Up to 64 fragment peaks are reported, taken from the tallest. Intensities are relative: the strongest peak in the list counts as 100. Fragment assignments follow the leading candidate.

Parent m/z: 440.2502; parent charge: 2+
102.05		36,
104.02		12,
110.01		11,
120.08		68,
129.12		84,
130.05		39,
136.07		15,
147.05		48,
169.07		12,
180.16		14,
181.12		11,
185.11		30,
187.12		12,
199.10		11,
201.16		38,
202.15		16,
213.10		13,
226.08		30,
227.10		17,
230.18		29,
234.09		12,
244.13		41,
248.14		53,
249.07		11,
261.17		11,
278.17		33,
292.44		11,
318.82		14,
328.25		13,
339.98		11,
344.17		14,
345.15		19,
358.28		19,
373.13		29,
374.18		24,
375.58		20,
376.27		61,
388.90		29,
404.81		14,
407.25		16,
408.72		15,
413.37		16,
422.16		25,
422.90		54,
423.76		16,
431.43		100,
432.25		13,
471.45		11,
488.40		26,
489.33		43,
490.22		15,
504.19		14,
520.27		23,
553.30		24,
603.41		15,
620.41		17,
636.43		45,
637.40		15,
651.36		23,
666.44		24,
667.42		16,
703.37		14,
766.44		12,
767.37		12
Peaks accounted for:
mz,ion
147.05,y1 +K
248.14,y2 +T
376.27,y3 +K
489.33,y4 +L
636.43,y5 +F
318.82,y5++
244.13,b2 +EN
504.19,b4 +FL
129.12,y1-H2O
230.18,y2-H2O
358.28,y3-H2O
226.08,b2-H2O
373.13,b3-H2O
102.05,a1
431.43,precursor-H2O++
120.08,imm. F
490.22,y4 13C
637.40,y5 13C
Peptide: ENFLKTK, 99%
Modified residues: none | Formula: C40H66N10O12 | Monoisotopic mass: 878.4862 Da | Precursor error: -0.4 ppm | Intensity explained: 47% | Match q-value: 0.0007 | Source protein: Sporulation protein YtfJ (Ccel_0378, B8I5U6) | Position in protein: 19-25 | Species: Ruminiclostridium cellulolyticum | Observed mass: 878.486 Da | Peptide ends: one end was not made by the enzyme | Order not shown by the fragments: E1-N2

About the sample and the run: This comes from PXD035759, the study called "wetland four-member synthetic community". Conditions of this sample: organism: Ruminiclostridium cellulolyticum + Desulfovibrio vulgaris + Methanospirillum hungatei + Methanosaeta concilii; strain: H10 + Hildenborough + JF-1 + GP6; material: cells (quad-culture cell pellet); medium: modified VM medium with 10 g/L cellulose. Cleavage enzyme: trypsin. Data were collected with HCD fragmentation on LTQ Orbitrap Elite. Low-resolution MS/MS; allow 0.5 m/z on fragment masses.